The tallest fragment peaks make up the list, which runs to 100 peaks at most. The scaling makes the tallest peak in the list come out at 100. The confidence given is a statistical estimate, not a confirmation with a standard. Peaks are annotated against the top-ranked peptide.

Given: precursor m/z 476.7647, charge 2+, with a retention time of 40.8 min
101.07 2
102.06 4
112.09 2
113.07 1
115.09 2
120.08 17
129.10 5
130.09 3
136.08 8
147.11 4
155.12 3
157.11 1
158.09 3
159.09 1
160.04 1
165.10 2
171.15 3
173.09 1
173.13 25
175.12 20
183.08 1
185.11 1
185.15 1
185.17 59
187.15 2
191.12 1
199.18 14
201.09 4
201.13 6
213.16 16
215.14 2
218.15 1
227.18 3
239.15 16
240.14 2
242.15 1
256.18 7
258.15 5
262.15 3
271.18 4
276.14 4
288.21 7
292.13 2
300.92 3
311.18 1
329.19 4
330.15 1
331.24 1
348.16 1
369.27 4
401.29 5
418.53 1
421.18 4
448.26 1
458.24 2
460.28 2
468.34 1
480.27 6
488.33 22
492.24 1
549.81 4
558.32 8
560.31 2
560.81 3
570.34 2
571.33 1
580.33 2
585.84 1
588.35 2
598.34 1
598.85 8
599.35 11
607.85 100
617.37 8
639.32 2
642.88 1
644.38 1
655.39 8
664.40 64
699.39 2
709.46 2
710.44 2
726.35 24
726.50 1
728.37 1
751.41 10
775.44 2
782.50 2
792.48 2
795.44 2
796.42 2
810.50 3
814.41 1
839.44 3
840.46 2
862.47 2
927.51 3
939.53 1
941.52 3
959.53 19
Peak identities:
ion	m/z
imm(E)	102.06
imm(R-17)	112.09
imm(F)	120.08
y1-18	157.11
y1-17	158.09
y1	175.12
a2	199.18
b2	227.18
y2	262.15
y4	492.24
y5	639.32
y6	726.35
y7	839.44
Candidate sequences: {"IISFTESR": 0.90}
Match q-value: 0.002; Residues whose order the peaks leave open: T5-E6

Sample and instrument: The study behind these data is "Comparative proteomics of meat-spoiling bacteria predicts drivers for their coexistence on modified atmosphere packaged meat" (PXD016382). Conditions of this sample: material: bacterial cells; medium: meat simulation medium; time: exponential growth phase. Enzyme used for proteolysis: trypsin. Fragmentation was carried out by HCD, with Q Exactive HF-X as the instrument.